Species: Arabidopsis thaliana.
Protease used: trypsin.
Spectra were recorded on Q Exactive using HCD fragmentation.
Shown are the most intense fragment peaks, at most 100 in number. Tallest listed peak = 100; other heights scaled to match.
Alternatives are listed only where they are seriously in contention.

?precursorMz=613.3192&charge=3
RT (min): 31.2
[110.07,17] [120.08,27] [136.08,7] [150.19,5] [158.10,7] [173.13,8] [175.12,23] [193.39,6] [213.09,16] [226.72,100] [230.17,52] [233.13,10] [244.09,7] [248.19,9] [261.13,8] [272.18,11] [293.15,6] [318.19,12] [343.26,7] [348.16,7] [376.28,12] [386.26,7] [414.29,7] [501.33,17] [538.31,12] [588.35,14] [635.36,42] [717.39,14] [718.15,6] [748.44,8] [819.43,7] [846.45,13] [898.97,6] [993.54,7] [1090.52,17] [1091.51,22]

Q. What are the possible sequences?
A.
1. [+229.1629]-PFNEEEDIPYSLR: 99%

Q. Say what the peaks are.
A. 120.08: Imm-F, 136.08: Imm-Y, 158.10: y1-17, 175.12: y1, 230.17: tag ion, 318.19: y5^2+, 348.16: internal-PYS, 538.31: y4, 588.35: b3, 635.36: y5, 717.39: b4, 748.44: y6, 846.45: b5, 1090.52: b7, 1091.51: b7 13C

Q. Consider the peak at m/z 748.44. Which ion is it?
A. What appears at m/z 748.44 is y6, namely the last 6 residues (IPYSLR), charge 1+.

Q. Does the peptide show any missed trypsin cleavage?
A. It has none.

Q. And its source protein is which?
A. Regulator of chromosome condensation (RCC1) family protein (C24_LOCUS21845, A0A5S9Y3Q2), residues 480 to 492 (other genes whose proteins hold it: 5).

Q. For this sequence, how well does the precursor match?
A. Expected m/z 613.3105; deviation +14.2 ppm.